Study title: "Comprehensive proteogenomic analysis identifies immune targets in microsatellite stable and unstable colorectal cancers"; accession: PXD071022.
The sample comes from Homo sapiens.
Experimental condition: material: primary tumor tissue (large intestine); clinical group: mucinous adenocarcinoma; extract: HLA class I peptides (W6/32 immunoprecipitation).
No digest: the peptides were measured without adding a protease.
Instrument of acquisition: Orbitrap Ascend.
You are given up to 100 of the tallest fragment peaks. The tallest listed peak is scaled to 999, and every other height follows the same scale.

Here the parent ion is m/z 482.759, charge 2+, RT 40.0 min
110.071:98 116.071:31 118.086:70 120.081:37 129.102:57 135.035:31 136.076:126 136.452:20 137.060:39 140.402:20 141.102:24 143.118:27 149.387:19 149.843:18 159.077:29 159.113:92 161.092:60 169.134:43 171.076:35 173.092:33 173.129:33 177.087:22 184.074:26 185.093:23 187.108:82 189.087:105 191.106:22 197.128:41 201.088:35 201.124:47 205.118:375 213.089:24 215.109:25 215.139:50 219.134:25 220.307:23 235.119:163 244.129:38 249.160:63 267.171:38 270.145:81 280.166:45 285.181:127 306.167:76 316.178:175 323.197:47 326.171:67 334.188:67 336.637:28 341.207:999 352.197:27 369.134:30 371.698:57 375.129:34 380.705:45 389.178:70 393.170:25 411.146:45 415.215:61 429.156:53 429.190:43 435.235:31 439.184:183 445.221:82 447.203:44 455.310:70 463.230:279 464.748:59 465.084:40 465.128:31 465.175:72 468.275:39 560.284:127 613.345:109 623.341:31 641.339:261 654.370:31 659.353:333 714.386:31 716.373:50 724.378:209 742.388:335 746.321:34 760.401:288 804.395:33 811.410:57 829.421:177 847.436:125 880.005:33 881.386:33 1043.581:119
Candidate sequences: {"HPVEPVTSV": "confident"}
Modifications: none
Chemical formula: C43H69N11O14
Monoisotopic mass: 963.5025 Da
Share of listed intensity explained: 49%
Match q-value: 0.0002
Protein match: Protein transport protein Sec24B (SEC24B, O95487)
Protein positions: 335-343
Observed mass: 963.503 Da
Marked peaks: 118.086 is y1 | 205.118 is y2 | 306.167 is y3 | 235.119 is b2 | 334.188 is b3 | 463.230 is b4 | 560.284 is b5 | 659.353 is b6 | 760.401 is b7 | 380.705 is b7²⁺ | 847.436 is b8 | 187.108 is y2-H2O | 316.178 is b3-H2O | 445.221 is b4-H2O | 641.339 is b6-H2O | 742.388 is b7-H2O | 371.698 is b7-H2O²⁺ | 829.421 is b8-H2O | 415.215 is b8-H2O²⁺ | 435.235 is a4 | 161.092 is internal TS-CO | 169.134 is internal PV-CO | 171.076 is internal TS-H2O | 173.129 is internal VT-CO | 189.087 is internal TS | 197.128 is internal PV | 201.124 is internal VT | 326.171 is internal PVE | 623.341 is internal PVEPVT | 110.071 is immonium H